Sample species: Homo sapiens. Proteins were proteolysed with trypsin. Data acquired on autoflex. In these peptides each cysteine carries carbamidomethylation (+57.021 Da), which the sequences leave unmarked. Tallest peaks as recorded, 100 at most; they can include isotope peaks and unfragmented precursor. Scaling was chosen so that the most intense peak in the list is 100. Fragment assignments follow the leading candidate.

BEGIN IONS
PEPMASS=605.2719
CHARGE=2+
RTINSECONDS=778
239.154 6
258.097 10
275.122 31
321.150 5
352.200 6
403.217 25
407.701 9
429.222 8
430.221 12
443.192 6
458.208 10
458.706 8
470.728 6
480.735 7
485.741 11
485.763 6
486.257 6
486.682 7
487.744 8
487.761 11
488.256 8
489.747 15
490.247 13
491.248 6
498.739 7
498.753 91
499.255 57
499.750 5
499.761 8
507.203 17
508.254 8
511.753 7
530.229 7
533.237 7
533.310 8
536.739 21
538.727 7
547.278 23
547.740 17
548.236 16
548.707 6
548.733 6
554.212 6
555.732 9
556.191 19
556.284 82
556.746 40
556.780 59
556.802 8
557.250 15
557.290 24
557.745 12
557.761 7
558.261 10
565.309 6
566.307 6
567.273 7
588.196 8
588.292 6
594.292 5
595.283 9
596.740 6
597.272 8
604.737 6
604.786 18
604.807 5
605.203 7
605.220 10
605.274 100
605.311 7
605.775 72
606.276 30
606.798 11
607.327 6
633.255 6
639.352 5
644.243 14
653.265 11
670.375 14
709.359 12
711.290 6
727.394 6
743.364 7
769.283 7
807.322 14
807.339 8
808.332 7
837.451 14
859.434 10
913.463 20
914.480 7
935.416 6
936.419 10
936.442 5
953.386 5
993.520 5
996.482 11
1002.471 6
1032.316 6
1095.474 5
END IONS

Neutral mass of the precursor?
1208.529 Da, which is the difference m/z − 1.00728 multiplied by 2.

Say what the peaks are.
807.322  y8
935.416  y9 +K
536.739  y10 2+ +H
275.122  b2 +HH
403.217  b3 +K
670.375  b6 +PGL
727.394  b7 +G
913.463  b9 +EG
547.740  b10 2+ +T[+79.9663]
709.359  y8-H3PO4
837.451  y9-H3PO4
487.761  y10-H3PO4 2+
996.482  b10-H3PO4
498.753  b10-H3PO4 2+
538.727  b10-H2O 2+
556.284  precursor-H3PO4 2+
605.274  precursor 2+
499.255  b10-H3PO4 2+ isotope
499.761  b10-H3PO4 2+ 2nd isotope
605.775  precursor 2+ isotope
606.276  precursor 2+ 2nd isotope
808.332  y8 isotope

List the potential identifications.
HHKPGLGEGT[+79.9663]P
How sure: almost certain
Also possible: none

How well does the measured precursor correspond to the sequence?
The error is -3.9 ppm, given a calculated m/z of 605.2742.

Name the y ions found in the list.
y8, y9 and y10.

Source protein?
Protein S100-A9 (S100A9, P06702), residues 104 to 114.